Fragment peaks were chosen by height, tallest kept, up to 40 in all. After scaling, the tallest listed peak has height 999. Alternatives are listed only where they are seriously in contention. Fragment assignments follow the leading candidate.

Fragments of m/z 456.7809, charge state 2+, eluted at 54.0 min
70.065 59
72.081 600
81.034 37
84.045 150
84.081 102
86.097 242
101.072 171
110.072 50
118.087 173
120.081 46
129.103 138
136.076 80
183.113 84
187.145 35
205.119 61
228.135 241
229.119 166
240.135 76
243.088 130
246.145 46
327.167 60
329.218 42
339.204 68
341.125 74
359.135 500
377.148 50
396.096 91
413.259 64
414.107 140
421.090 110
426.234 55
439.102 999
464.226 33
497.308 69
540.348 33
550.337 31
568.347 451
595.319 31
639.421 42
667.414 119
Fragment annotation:
  70.07 Imm-P
  72.08 Imm-V
  84.05 Imm-Q-NH3
  84.08 Imm-K-NH3
  86.10 Imm-L/I
  101.07 Imm-Q
  118.09 y1
  228.14 y2-H2O
  229.12 y2-NH3
  240.14 int PAA
  246.15 y2
  327.17 int SPAA
  329.22 b3
  339.20 int PAAV
  497.31 b5
  540.35 a6
  550.34 b6-H2O
  568.35 b6
  639.42 a7
  667.41 b7
Leading candidate: KLSPAAVQV
Assignment confidence: confident
Elemental formula: C41H73N11O12
Monoisotopic mass: 911.5440 Da
Explained intensity: 51%
Protein: Protein FAM222A (FAM222A, Q5U5X8)
Organism: Homo sapiens
Neutral mass: 911.547 Da
Order not shown by the fragments: K1-S3, P4-A5

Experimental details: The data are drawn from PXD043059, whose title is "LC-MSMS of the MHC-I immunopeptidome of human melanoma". organism=Homo sapiens. Recorded for this sample: extract: MHC class I immunoprecipitated peptides. Proteolytic digestion was not part of the sample preparation. MS used: orbitrap.